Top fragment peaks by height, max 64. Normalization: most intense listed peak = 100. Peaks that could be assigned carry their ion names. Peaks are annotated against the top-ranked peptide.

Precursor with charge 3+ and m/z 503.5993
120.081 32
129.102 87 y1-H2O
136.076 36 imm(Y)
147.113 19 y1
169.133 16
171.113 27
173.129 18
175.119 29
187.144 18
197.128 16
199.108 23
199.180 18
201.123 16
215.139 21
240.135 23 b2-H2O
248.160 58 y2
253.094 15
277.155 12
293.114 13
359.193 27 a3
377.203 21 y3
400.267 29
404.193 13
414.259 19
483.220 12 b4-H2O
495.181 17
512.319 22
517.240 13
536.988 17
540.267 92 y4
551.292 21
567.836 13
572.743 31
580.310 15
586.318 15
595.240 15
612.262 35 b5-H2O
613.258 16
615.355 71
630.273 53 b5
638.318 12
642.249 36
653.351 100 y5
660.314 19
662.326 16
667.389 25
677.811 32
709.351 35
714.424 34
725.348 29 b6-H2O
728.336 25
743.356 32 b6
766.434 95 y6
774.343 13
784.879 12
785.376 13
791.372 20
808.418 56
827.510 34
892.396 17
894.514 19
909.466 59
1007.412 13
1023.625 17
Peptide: EKENEIILYETK (confident)
Modified residues: none
Theoretical neutral mass: 1507.7770 Da
Precursor mass error: -0.6 ppm
Cleavages seen: 7 of 11
From protein: Tudor domain-containing protein 6 (Tdrd6, F2Z429)
Protein positions: 1173-1184
Order not fixed by the main ion series: E1-E5

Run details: The sample comes from Mus musculus. The sample: material: chromatoid body from testis; genotype: control (Smg6 floxed, Ngn3-Cre negative); extract: DDX4 immunoprecipitation (chromatoid body isolation). The digest was prepared with trypsin. Note that the data were acquired on LTQ Orbitrap Elite with HCD fragmentation.